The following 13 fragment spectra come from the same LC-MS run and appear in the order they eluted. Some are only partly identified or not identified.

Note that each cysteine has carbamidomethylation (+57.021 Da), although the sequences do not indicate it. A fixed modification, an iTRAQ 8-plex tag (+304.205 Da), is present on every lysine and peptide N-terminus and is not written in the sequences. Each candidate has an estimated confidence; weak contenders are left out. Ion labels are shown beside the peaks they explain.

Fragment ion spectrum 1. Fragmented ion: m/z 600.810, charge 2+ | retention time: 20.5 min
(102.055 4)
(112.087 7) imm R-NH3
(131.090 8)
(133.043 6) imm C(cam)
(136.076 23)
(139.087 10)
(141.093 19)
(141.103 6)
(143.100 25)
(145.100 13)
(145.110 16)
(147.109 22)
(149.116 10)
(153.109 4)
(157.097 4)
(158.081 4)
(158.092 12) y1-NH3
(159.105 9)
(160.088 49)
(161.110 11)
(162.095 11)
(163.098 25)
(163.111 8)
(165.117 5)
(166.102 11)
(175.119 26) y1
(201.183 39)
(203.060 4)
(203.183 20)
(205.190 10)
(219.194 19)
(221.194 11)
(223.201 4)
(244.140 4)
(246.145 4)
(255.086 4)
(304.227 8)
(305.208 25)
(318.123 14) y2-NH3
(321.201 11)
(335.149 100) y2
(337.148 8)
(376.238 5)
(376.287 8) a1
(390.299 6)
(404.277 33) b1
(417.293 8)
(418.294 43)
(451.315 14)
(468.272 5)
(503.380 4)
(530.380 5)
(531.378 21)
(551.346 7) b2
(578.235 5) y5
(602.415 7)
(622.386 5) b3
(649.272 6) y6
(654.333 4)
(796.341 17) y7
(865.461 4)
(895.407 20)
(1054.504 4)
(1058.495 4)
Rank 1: VFAAGDCR as its M+1 isotope
How sure: 0.98
PTMs: only the fixed ones
Bonds covered: 5 of 7

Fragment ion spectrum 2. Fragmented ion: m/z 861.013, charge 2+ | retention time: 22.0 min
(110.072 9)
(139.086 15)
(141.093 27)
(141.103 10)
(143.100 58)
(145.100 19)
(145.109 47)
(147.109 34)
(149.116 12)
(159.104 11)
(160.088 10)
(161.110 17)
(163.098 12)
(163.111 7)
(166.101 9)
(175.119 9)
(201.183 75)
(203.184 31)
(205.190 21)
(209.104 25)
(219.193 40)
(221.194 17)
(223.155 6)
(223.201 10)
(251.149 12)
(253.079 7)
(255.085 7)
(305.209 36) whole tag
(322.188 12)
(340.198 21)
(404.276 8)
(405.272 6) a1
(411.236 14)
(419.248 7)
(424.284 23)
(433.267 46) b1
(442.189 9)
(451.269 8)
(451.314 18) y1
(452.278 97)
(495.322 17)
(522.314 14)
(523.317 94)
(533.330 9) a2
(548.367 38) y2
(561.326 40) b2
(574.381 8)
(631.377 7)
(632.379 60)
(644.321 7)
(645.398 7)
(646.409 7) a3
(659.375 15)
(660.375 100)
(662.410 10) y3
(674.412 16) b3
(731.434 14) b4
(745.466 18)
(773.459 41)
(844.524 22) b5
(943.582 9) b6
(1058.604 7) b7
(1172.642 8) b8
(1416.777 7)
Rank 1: QQIGLVDNPK as its M+1 isotope
How sure: 0.99
PTMs: only the fixed ones
Bonds covered: 9 of 9

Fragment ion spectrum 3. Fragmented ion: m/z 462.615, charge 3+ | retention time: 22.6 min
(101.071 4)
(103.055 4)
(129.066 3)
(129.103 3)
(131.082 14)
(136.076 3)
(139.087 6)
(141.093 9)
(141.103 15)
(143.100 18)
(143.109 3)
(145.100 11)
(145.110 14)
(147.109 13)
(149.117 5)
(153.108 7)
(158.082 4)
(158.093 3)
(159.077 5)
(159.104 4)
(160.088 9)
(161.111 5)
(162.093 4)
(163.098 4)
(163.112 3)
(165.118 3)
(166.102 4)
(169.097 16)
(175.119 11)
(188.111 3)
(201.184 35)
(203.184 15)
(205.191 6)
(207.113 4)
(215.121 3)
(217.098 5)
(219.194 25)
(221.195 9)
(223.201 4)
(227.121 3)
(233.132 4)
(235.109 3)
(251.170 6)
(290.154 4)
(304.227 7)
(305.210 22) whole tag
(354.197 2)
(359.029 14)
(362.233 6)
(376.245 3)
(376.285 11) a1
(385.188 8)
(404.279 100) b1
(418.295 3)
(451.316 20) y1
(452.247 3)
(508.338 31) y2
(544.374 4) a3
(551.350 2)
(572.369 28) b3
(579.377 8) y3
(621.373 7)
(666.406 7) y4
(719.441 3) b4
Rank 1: VPAFSAGK as its M+1 isotope
How sure: 0.99
PTMs: only the fixed ones
Bonds covered: 6 of 7

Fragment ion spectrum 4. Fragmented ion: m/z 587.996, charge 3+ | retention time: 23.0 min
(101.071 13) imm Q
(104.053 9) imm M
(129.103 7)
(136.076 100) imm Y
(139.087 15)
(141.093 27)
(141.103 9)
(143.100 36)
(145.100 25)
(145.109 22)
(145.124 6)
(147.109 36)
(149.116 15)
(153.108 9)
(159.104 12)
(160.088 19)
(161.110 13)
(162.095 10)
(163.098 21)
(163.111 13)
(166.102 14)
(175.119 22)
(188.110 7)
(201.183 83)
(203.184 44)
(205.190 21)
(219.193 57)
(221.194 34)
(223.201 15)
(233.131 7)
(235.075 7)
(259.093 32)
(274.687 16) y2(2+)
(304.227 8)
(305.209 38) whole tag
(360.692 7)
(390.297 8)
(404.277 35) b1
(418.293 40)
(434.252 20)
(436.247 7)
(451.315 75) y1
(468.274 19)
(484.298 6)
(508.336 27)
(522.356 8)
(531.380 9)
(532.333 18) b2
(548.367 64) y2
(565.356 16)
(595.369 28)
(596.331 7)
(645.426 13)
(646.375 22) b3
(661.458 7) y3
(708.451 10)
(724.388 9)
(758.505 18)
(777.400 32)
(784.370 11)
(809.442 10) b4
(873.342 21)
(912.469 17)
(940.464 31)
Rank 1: VQNYSM[Oxidation]GLPK as its M+1 isotope
How sure: 0.99
PTMs: oxidation on M6
Bonds covered: 7 of 9

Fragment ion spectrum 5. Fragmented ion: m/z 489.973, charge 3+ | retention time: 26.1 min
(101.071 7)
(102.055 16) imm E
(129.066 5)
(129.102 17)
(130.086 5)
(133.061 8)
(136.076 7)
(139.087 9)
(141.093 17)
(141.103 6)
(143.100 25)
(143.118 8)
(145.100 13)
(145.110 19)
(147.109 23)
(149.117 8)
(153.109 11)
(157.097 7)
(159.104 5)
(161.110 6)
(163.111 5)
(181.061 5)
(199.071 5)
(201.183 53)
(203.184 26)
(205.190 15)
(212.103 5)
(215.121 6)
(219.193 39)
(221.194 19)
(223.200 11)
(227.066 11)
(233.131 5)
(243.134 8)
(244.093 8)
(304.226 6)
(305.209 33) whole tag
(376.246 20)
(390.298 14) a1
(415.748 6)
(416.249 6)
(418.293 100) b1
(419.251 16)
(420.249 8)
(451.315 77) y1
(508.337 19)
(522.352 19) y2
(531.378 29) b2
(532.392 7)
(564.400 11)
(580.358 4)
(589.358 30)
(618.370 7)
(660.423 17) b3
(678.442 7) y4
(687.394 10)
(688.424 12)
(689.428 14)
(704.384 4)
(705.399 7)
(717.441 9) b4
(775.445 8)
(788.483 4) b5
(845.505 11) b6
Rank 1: ILEGAGVAK as its M+2 isotope
How sure: 0.90
PTMs: only the fixed ones
Bonds covered: 8 of 8

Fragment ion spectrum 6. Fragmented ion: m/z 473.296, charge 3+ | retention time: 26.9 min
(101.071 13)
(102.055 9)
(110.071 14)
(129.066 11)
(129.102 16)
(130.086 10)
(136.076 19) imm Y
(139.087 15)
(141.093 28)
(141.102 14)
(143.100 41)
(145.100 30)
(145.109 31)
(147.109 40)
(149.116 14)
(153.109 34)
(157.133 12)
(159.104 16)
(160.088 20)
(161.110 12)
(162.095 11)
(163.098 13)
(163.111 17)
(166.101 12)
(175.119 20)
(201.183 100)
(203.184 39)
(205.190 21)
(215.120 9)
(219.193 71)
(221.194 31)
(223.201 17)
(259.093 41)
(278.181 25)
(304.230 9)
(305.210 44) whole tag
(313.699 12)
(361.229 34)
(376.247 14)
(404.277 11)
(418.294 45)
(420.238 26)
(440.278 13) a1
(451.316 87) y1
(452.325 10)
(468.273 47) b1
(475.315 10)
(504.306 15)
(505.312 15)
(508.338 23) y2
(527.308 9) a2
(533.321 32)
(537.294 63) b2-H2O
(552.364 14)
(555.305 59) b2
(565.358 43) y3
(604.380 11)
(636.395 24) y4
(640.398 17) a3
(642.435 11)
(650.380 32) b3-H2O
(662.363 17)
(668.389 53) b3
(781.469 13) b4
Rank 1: YSLLAGGK as its M+1 isotope
How sure: 0.99
PTMs: only the fixed ones
Bonds covered: 7 of 7

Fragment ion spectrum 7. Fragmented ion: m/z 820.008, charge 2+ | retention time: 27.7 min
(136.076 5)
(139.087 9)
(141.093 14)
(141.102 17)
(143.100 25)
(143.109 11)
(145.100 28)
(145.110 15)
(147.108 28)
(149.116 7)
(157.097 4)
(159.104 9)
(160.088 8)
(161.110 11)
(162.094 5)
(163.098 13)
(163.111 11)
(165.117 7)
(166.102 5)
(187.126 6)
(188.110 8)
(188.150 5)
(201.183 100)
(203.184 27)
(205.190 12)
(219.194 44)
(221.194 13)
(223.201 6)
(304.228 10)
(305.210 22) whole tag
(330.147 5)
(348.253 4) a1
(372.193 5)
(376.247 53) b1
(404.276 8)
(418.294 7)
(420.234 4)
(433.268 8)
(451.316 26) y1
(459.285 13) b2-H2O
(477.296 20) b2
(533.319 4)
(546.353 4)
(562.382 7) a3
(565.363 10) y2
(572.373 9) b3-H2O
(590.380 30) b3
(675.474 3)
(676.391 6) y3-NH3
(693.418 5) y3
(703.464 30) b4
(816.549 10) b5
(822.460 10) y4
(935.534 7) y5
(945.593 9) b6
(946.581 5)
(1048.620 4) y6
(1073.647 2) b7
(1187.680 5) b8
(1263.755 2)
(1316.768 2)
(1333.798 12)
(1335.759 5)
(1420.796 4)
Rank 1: ATLLLEQNK as its M+1 isotope
How sure: 0.99
PTMs: only the fixed ones
Bonds covered: 8 of 8

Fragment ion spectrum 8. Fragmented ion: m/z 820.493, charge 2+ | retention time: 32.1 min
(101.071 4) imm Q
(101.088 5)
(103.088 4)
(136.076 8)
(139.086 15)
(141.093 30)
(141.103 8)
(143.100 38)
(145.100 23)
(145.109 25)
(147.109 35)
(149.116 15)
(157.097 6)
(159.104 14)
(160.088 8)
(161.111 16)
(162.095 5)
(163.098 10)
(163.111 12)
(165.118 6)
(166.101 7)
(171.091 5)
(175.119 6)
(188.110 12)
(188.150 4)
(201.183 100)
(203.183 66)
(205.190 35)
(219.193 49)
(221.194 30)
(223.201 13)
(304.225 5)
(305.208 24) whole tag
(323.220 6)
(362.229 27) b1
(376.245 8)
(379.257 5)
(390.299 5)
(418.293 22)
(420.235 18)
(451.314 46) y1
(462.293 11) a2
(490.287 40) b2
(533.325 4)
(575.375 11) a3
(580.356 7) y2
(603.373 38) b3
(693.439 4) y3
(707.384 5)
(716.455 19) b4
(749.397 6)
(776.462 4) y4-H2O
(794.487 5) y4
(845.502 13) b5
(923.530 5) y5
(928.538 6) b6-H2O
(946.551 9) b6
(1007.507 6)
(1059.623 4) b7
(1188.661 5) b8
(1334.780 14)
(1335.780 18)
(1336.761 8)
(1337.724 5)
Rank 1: GQLIETLEK as its M+1 isotope
How sure: 0.99
PTMs: only the fixed ones
Bonds covered: 8 of 8

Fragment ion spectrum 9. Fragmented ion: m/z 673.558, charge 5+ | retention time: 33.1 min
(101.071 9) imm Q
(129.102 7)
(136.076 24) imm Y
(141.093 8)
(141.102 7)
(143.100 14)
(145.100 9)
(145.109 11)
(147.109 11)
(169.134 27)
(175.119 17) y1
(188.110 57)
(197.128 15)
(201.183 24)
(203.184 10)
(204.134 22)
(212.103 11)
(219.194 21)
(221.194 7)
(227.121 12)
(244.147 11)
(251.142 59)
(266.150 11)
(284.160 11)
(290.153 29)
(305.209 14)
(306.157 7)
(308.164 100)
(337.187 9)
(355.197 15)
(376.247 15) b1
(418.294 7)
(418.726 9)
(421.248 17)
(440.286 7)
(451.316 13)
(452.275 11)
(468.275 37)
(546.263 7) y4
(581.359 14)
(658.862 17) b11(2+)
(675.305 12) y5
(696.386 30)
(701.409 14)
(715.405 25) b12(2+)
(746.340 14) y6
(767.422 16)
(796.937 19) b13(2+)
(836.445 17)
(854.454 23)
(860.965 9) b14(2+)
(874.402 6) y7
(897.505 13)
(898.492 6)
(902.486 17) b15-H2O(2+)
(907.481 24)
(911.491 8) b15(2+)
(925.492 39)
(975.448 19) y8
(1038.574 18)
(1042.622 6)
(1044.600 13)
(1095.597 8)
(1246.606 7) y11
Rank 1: ASGGSSLARPQLYQTVPVSAITQAEQQDR as its M+1 isotope
How sure: 0.90
PTMs: only the fixed ones
Bonds covered: 13 of 28

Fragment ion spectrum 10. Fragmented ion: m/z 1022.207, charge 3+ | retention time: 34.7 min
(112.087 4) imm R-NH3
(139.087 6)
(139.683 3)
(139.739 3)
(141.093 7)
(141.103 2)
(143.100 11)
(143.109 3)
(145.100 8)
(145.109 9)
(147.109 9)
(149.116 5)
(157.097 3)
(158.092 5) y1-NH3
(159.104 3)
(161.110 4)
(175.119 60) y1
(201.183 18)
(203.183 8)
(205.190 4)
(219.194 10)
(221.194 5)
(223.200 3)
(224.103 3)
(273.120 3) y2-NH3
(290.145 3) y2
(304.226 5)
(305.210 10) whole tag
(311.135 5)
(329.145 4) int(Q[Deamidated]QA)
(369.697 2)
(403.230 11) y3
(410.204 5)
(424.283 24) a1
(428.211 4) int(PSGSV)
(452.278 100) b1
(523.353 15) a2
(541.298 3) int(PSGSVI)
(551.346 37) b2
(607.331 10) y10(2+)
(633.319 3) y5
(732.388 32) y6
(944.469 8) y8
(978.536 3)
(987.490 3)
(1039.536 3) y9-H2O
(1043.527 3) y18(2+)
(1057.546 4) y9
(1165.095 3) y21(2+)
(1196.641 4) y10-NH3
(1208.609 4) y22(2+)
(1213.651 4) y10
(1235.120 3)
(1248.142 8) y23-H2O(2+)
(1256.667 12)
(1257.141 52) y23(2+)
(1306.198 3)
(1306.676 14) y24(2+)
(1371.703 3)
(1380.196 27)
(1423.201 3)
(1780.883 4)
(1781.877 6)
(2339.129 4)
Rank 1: FVPSGSVITSQQ[Deamidated]QADRLPDVTEIDR as its M+1 isotope
How sure: 0.25
Other possibilities: FVPSGSVITSQQQ[Deamidated]ADRLPDVTEIDR as its M+1 isotope (0.25); FVPSGSVITSQ[Deamidated]QQADRLPDVTEIDR as its M+1 isotope (0.25); FVPSGSVITSQQQADRLPDVTEIDR as its M+2 isotope (0.10)
The 1 Da shift has two readings: isotope or deamidation.

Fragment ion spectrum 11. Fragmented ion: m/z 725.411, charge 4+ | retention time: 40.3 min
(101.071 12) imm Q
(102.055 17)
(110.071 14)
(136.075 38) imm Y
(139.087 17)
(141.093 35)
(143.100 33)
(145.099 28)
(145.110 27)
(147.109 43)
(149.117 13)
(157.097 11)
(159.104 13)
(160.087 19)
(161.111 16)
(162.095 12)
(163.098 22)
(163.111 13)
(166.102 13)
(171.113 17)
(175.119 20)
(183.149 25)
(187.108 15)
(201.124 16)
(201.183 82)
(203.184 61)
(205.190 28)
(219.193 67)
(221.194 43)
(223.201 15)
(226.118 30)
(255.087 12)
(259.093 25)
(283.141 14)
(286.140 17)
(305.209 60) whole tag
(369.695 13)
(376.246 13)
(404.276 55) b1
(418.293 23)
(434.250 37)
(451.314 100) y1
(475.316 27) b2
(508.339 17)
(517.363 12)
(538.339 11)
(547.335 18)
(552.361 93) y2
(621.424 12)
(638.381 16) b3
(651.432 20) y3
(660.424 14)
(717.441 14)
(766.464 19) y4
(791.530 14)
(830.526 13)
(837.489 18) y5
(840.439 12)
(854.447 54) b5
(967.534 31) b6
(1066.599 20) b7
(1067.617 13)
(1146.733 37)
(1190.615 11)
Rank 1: VAYTDLVTDNPQGLGIVADVTK as its M+1 isotope
How sure: 0.90
Other possibilities: VAYTDLVTDN[Deamidated]PQGLGIVADVTK (0.05)
The 1 Da shift has two readings: isotope or deamidation.
PTMs: only the fixed ones
Bonds covered: 11 of 21

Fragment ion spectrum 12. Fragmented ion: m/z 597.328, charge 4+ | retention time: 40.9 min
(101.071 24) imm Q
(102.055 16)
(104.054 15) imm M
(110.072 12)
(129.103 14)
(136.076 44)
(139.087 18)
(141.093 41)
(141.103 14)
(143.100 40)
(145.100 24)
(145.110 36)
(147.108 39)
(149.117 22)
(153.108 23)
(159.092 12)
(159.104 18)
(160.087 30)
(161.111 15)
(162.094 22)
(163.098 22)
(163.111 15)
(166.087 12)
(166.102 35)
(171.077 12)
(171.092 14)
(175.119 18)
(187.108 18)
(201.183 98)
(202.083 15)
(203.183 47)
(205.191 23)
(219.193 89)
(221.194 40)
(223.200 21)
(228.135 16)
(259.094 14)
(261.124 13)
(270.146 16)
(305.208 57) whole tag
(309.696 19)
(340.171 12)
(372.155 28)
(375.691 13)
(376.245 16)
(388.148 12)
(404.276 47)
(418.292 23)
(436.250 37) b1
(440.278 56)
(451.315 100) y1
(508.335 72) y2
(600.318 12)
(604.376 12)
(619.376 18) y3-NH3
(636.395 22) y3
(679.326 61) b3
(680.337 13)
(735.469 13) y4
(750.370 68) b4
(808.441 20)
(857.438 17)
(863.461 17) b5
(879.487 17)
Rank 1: MQDAITSVINSADVQGK as its M+1 isotope
How sure: 0.95
PTMs: only the fixed ones
Bonds covered: 8 of 16

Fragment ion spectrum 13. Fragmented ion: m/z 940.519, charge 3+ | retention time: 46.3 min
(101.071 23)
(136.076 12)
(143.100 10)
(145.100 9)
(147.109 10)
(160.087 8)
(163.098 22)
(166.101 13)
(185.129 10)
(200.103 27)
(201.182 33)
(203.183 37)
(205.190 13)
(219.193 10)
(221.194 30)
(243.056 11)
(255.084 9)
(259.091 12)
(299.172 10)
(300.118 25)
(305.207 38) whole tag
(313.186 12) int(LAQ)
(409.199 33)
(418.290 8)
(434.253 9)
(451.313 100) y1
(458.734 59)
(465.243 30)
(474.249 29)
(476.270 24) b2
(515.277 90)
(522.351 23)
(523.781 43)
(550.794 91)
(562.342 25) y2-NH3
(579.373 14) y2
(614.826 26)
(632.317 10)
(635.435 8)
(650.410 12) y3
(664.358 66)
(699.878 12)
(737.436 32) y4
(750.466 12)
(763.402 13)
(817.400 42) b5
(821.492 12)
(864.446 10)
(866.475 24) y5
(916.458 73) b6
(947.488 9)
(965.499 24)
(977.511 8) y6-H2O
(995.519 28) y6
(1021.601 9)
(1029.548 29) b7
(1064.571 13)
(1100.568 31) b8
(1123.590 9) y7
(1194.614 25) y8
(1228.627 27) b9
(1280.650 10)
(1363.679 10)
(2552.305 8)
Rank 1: GNPEDVLAQVALLAQEESAQK as its M+1 isotope
How sure: 0.99
PTMs: only the fixed ones
Bonds covered: 14 of 20

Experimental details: The biological material was derived from Microcystis aeruginosa. Proteins were subjected to digestion with trypsin. MS/MS on Q Exactive HF, fragmentation by HCD.